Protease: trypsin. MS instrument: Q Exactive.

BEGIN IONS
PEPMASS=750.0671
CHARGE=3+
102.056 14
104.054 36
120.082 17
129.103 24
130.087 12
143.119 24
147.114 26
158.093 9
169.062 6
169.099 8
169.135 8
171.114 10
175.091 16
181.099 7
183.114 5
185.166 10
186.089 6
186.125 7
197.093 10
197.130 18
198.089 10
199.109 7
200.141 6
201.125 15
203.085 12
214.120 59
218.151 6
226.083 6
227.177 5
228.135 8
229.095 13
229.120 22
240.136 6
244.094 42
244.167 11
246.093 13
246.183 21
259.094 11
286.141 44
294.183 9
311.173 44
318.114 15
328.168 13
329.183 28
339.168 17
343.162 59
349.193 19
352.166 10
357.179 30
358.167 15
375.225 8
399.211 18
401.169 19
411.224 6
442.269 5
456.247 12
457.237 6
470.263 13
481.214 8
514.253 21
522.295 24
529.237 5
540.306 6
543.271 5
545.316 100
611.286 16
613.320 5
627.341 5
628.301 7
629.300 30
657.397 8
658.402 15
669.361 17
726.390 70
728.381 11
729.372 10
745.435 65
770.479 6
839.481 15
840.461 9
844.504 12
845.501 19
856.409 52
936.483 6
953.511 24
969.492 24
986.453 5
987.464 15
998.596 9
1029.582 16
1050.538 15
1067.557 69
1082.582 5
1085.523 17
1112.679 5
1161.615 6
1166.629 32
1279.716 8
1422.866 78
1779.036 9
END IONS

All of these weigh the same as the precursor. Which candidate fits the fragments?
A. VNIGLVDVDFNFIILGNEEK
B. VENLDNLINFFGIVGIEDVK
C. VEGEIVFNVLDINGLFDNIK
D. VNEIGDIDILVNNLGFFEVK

Candidate D: VNEIGDIDILVNNLGFFEVK.

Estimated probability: 0.99
Interpreted peaks:
* 147.114 = y1 +K
* 246.183 = y2 +V
* 375.225 = y3 +E
* 522.295 = y4 +F
* 669.361 = y5 +F
* 726.390 = y6 +G
* 839.481 = y7 +L
* 953.511 = y8 +N
* 1067.557 = y9 +N
* 1166.629 = y10 +V
* 1279.716 = y11 +L
* 214.120 = b2 +VN
* 343.162 = b3 +E
* 456.247 = b4 +I
* 628.301 = b6 +GD
* 856.409 = b8 +ID
* 969.492 = b9 +I
* 1082.582 = b10 +L
* 129.103 = y1-H2O
* 130.087 = y1-NH3
* 936.483 = y8-NH3
* 1050.538 = y9-NH3
* 197.093 = b2-NH3
* 186.125 = a2
* 286.141 = int IGD
* 339.168 = int NEI-H2O
* 352.166 = int GFF
* 357.179 = int NEI
* 401.169 = int GDID
* 481.214 = int GFFE
* 102.056 = imm(E)
* 120.082 = imm(F)